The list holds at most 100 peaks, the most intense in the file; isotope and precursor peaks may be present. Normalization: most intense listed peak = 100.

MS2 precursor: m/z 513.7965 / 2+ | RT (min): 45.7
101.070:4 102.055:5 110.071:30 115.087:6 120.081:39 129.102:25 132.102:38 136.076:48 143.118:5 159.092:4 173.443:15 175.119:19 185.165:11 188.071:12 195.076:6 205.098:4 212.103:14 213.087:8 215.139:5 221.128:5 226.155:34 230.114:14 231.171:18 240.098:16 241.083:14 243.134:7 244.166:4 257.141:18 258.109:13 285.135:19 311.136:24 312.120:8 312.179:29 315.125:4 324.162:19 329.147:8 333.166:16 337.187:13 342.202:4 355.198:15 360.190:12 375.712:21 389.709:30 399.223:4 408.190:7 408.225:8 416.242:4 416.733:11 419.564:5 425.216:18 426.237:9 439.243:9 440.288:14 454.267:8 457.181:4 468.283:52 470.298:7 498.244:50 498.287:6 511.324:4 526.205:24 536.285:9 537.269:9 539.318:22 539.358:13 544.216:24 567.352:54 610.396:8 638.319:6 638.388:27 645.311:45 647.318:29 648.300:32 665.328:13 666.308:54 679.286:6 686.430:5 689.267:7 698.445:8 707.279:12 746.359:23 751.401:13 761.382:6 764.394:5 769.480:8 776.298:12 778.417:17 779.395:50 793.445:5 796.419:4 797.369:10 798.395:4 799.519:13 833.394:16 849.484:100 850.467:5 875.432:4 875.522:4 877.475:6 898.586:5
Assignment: QEAPKELVI - very high, 98%
PTMs: none | Precursor mass error: +2.7 ppm | Intensity explained: 35% | Bonds covered: 4 of 8 | Protein match: G-patch domain and KOW motifs-containing protein (GPKOW, Q92917) | Location: 63-71 | Species: Homo sapiens | Order taken from the database: Q1-E2, P4-L7
Assignments:
- y1, 132.102
- y2, 231.171
- y6, 698.445
- y7, 769.480
- b2, 258.109
- b3, 329.147
- b7, 796.419
- b2-H2O, 240.098
- b2-NH3, 241.083
- b3-H2O, 311.136
- b3-NH3, 312.120
- b4-H2O, 408.190
- b5-H2O, 536.285
- b5-NH3, 537.269
- b6-H2O, 665.328
- b6-NH3, 666.308
- b6-H2O++, 333.166
- b7-H2O, 778.417
- b7-NH3, 779.395
- b7-H2O++, 389.709
- b8-H2O, 877.475
- b8-H2O++, 439.243
- a1, 101.070
- a2, 230.114
- int. PKE-H2O, 337.187
- int. ELV, 342.202
- int. PKE, 355.198
- int. EAPK, 426.237
- int. PKEL, 468.283
- int. KELV, 470.298
- int. PKELV, 567.352
- E immonium, 102.055

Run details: The sample comes from Homo sapiens. No protease was added before measurement. The measurements were made on Orbitrap Fusion.